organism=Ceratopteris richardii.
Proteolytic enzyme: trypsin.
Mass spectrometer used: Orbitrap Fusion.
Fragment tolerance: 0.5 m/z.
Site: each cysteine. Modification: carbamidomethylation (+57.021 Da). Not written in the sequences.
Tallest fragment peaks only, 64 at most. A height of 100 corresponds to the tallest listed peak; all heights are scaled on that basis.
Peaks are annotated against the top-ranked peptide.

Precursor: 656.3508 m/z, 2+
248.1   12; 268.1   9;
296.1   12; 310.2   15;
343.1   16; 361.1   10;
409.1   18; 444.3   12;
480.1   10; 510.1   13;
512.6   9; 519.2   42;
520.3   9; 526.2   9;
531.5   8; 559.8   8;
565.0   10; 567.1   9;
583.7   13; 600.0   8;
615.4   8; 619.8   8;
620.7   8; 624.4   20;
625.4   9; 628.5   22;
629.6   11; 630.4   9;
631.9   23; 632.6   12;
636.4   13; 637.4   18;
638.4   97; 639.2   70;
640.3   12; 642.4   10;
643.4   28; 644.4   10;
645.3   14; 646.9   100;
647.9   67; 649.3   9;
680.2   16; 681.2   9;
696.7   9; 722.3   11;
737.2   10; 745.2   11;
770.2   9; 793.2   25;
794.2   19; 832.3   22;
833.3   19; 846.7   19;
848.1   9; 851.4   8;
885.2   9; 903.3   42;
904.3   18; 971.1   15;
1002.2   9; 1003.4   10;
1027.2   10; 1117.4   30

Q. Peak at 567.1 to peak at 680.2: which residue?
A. Difference 113.1, in line with leucine or isoleucine (L/I) (residue mass 113.1).

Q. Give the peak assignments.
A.
  248.1 y(2)+
  409.1 b(4)+
  480.1 b(5)+
  519.2 y(5)+
  520.3 y(5)+ 13C
  567.1 b(6)+
  615.4 y(6)-NH3+
  646.9 precursor-H2O++
  680.2 b(7)+
  681.2 b(7)+ 13C
  745.2 y(7)+
  793.2 b(8)+
  832.3 y(8)+
  903.3 y(9)+
  904.3 y(9)+ 13C
  1117.4 y(11)+

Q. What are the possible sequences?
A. GHDVASLLPSSTK (confidence 0.99)

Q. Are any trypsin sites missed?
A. Missed sites: 0.